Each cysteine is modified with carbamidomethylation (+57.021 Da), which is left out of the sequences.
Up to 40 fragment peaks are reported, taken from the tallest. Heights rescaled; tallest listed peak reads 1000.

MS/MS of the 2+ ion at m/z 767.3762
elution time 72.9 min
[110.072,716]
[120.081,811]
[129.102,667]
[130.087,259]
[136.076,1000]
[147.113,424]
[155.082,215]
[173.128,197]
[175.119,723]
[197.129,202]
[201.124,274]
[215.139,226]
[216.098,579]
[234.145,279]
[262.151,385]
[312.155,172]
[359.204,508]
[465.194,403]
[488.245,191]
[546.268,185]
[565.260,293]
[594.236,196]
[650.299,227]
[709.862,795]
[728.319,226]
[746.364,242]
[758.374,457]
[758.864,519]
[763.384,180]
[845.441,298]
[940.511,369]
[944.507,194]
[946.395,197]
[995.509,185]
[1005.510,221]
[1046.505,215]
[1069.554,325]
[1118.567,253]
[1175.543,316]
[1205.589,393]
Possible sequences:
- DVIDEPIIEEPSR and a sodium ion in place of a proton (+21.982 Da), position not fixed by the fragments [90%]
Protein: Double-strand-break repair protein rad21 homolog (RAD21, O60216) | Location: 438-450 | Protein's organism: Homo sapiens | Precursor neutral mass: 1532.738 Da
Fragment annotation:
175.119	y1+
262.151	y2+
359.204	y3+
465.194	b4+
488.245	y4+
594.236	b5+
709.862	y12++
758.374	prec-H2O++
758.864	prec-NH3++
940.511	y8+
1046.505	b9+
1069.554	y9+
1175.543	b10+

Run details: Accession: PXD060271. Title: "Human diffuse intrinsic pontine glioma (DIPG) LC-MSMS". In terms of species, the sample is from Homo sapiens. Protease for the digest: trypsin. Mass spectrometer Q Exactive HF, fragmentation HCD.